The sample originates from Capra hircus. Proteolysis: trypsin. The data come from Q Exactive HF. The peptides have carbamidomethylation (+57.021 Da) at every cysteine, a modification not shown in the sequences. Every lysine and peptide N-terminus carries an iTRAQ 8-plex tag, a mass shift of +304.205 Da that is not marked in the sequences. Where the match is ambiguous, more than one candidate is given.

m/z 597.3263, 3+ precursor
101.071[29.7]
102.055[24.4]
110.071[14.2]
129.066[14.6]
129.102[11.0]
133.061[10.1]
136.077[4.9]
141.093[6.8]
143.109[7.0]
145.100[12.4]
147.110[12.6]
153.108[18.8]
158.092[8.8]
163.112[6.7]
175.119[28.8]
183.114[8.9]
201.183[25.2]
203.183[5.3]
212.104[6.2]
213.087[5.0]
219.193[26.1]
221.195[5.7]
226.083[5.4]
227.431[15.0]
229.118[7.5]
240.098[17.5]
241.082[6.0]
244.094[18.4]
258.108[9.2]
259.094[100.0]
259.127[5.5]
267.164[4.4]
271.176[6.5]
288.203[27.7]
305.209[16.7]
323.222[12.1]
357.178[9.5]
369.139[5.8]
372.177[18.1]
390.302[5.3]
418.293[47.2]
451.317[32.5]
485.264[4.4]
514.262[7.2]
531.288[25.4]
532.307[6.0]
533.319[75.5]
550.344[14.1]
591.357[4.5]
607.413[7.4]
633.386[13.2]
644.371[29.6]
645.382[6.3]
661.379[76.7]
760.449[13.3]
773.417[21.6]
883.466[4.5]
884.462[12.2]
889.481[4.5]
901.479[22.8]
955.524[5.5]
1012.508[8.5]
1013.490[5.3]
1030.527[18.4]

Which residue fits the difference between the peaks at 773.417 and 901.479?
A residue mass of 128.059, that of glutamine (Q), matches the observed gap of 128.062.

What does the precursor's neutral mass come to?
By the relation M = (m/z − 1.00728) × 3, M is 1788.957 Da.

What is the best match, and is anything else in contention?
- LDQVEQELNELR: 0.99

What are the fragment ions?
175.119: y1+, 288.203: y2+, 531.288: y4+, 644.371: y5+, 773.417: y6+, 901.479: y7+, 1030.527: y8+, 418.293: b1+, 533.319: b2+, 661.379: b3+, 760.449: b4+, 889.481: b5+, 158.092: y1-NH3+, 271.176: y2-NH3+, 514.262: y4-NH3+, 883.466: y7-H2O+, 884.462: y7-NH3+, 1012.508: y8-H2O+, 1013.490: y8-NH3+, 390.302: a1+, 633.386: a3+, 229.118: int. VE, 240.098: int. EQ-H2O, 244.094: int. DQ, 258.108: int. EQ, 357.178: int. QVE, 101.071: imm Q, 102.055: imm E

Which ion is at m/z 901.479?
The signal at m/z 901.479 is annotated y7+: the last 7 residues (QELNELR), charge 1+.